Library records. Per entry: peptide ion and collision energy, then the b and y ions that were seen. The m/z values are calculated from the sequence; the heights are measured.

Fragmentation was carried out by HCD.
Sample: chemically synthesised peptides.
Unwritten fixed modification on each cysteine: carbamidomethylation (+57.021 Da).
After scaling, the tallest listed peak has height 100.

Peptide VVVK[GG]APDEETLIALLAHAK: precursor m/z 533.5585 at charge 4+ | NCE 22
1. 199.144/19% (b2)
2. 298.213/2% (b3)
3. 306.197/2% (b5 2+)
4. 326.711/1% (y6 2+)
5. 355.209/1% (y3)
6. 362.229/2% (y7 2+)
7. 418.771/2% (y8 2+)
8. 426.246/4% (y4)
9. 475.313/1% (y9 2+)
10. 507.615/7% (y14 3+)
11. 525.837/2% (y10 2+)
12. 531.294/2% (y15 3+)
13. 539.330/5% (y5)
14. 540.350/1% (b4)
15. 590.358/1% (y11 2+)
16. 591.804/1% (b10 2+)
17. 611.388/3% (b5)
18. 612.007/13% (y16 3+)
19. 645.030/100% (y17 3+)
20. 648.346/2% (b11 2+)
21. 652.414/4% (y6)
22. 654.880/3% (y12 2+)
23. 678.053/11% (y18 3+)
24. 704.888/1% (b12 2+)
25. 712.393/2% (y13 2+)
26. 723.451/6% (y7)
27. 740.406/1% (b13 2+)
28. 760.920/10% (y14 2+)
29. 796.438/5% (y15 2+)
30. 796.948/5% (b14 2+)
31. 836.535/3% (y8)
32. 917.507/1% (y16 2+)

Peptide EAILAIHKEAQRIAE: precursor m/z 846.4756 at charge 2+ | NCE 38
1. 148.060/3% (y1)
2. 201.087/100% (b2)
3. 219.098/2% (y2)
4. 314.171/89% (b3)
5. 427.255/23% (b4)
6. 472.762/5% (y8 2+)
7. 488.283/9% (y4)
8. 498.292/28% (b5)
9. 541.291/35% (y9 2+)
10. 597.833/5% (y10 2+)
11. 616.341/9% (y5)
12. 633.352/6% (y11 2+)
13. 680.888/4% (b12 2+)
14. 687.378/40% (y6)
15. 689.894/7% (y12 2+)
16. 737.430/1% (b13 2+)
17. 746.436/2% (y13 2+)
18. 748.435/2% (b7)
19. 772.949/1% (b14 2+)
20. 781.954/2% (y14 2+)
21. 816.421/55% (y7)
22. 876.530/2% (b8)
23. 944.516/74% (y8)
24. 1005.573/2% (b9)
25. 1081.575/98% (y9)
26. 1194.659/39% (y10)
27. 1204.668/1% (b11)
28. 1265.696/41% (y11)
29. 1378.780/21% (y12)
30. 1491.864/2% (y13)

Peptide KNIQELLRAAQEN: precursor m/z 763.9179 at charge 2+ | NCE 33
1. 133.061/54% (y1)
2. 243.145/49% (b2)
3. 262.103/17% (y2)
4. 356.229/54% (b3)
5. 390.162/11% (y3)
6. 484.288/14% (b4)
7. 498.303/11% (b8 2+)
8. 532.236/9% (y5)
9. 533.822/9% (b9 2+)
10. 569.341/23% (b10 2+)
11. 613.330/23% (b5)
12. 633.370/60% (b11 2+)
13. 688.337/57% (y6)
14. 697.891/63% (b12 2+)
15. 726.414/20% (b6)
16. 801.421/57% (y7)
17. 839.499/11% (b7)
18. 914.505/69% (y8)
19. 995.600/17% (b8)
20. 1043.548/100% (y9)
21. 1066.637/9% (b9)
22. 1137.674/31% (b10)
23. 1171.607/97% (y10)
24. 1265.732/17% (b11)
25. 1284.691/71% (y11)
26. 1398.734/51% (y12)

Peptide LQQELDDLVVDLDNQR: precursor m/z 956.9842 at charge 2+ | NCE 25
1. 175.119/6% (y1)
2. 242.150/31% (b2)
3. 303.178/4% (y2)
4. 370.208/19% (b3)
5. 417.220/15% (y3)
6. 499.251/23% (b4)
7. 532.247/27% (y4)
8. 612.335/15% (b5)
9. 645.331/26% (y5)
10. 727.362/11% (b6)
11. 760.358/83% (y6)
12. 836.413/26% (y14 2+)
13. 842.389/17% (b7)
14. 859.427/100% (y7)
15. 900.442/7% (y15 2+)
16. 955.473/20% (b8)
17. 958.495/62% (y8)
18. 1054.542/25% (b9)
19. 1071.579/19% (y9)
20. 1153.610/11% (b10)
21. 1186.606/21% (y10)
22. 1268.637/4% (b11)
23. 1301.633/45% (y11)
24. 1381.721/2% (b12)
25. 1414.717/26% (y12)
26. 1496.748/1% (b13)
27. 1543.760/19% (y13)
28. 1671.818/14% (y14)

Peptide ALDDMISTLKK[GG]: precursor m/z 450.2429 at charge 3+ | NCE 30
1. 185.128/30% (b2)
2. 261.156/13% (y1)
3. 300.155/6% (b3)
4. 389.251/30% (y2)
5. 402.253/1% (y6 2+)
6. 415.182/8% (b4)
7. 467.773/1% (y7 2+)
8. 502.335/17% (y3)
9. 546.223/6% (b5)
10. 603.382/18% (y4)
11. 690.414/100% (y5)
12. 803.499/27% (y6)
13. 934.539/4% (y7)
14. 1049.566/1% (y8)

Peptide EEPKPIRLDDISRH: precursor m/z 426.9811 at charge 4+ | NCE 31
1. 156.077/12% (y1)
2. 200.109/3% (y3 2+)
3. 256.651/14% (y4 2+)
4. 259.092/5% (b2)
5. 312.178/5% (y2)
6. 314.164/2% (y5 2+)
7. 399.210/40% (y3)
8. 407.895/23% (y10 3+)
9. 450.593/3% (y11 3+)
10. 482.944/3% (y12 3+)
11. 506.270/2% (y8 2+)
12. 512.294/8% (y4)
13. 517.283/2% (b13 3+)
14. 562.812/8% (y9 2+)
15. 597.312/4% (b10 2+)
16. 611.339/100% (y10 2+)
17. 627.321/5% (y5)
18. 675.386/10% (y11 2+)
19. 742.348/1% (y6)
20. 855.432/1% (y7)

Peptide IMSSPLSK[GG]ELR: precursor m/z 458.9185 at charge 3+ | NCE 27
1. 175.119/7% (y1)
2. 245.132/9% (b2)
3. 288.203/9% (y2)
4. 330.195/2% (y4 2+)
5. 332.164/1% (b3)
6. 373.711/5% (y5 2+)
7. 417.246/8% (y3)
8. 419.196/2% (b4)
9. 430.253/2% (y6 2+)
10. 478.780/100% (y7 2+)
11. 516.249/3% (b5)
12. 522.296/17% (y8 2+)
13. 565.812/13% (y9 2+)
14. 629.333/5% (b6)
15. 631.332/16% (y10 2+)
16. 659.383/9% (y4)
17. 746.416/35% (y5)
18. 859.500/9% (y6)
19. 956.552/23% (y7)
20. 1043.584/3% (y8)
21. 1130.616/2% (y9)